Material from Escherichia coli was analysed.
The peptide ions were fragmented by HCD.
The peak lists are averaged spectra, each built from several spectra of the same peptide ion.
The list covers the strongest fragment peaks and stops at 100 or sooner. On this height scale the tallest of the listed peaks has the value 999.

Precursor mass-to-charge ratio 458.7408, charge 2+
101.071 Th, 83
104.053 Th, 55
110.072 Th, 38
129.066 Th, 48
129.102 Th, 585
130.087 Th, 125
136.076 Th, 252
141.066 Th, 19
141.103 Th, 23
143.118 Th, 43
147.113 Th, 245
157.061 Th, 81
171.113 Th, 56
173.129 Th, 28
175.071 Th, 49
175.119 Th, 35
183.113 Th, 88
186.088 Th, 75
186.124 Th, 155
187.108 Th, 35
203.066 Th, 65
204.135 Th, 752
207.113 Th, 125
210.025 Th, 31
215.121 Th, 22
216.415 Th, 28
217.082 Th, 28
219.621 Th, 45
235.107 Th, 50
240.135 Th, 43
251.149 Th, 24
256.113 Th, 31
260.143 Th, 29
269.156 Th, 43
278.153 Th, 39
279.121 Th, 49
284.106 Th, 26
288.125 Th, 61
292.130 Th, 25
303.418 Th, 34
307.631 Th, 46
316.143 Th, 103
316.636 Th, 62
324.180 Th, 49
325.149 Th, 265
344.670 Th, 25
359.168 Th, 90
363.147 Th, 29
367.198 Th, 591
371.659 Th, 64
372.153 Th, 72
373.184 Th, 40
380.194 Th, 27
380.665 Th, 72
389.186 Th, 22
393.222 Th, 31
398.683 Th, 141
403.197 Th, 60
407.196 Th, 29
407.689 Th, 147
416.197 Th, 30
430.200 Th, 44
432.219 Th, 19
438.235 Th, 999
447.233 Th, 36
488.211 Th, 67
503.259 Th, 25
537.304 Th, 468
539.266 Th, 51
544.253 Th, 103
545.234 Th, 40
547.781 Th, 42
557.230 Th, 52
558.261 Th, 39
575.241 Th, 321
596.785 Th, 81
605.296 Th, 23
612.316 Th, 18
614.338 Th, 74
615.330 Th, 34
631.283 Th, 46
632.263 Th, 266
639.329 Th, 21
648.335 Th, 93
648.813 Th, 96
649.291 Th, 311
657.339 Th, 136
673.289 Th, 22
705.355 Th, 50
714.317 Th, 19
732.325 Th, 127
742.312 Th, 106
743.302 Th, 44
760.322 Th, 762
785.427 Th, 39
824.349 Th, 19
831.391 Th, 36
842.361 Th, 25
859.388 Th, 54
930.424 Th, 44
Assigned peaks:
mz,ion
147.113,y1
278.153,y2
407.196,y3
544.253,y4
657.339,y5
785.427,y6
393.222,y6^2
260.143,b2
639.329,b5
129.102,y1-H2O
130.087,y1-NH3
389.186,y3-H2O
104.053,M immonium
110.072,H immonium
Peptide call: MKLHEMK
ID confidence: 90%
Modified residues: none
Formula: C39H69N11O10S2
Calculated mass: 915.4670 Da
Cleavages seen: 6 of 6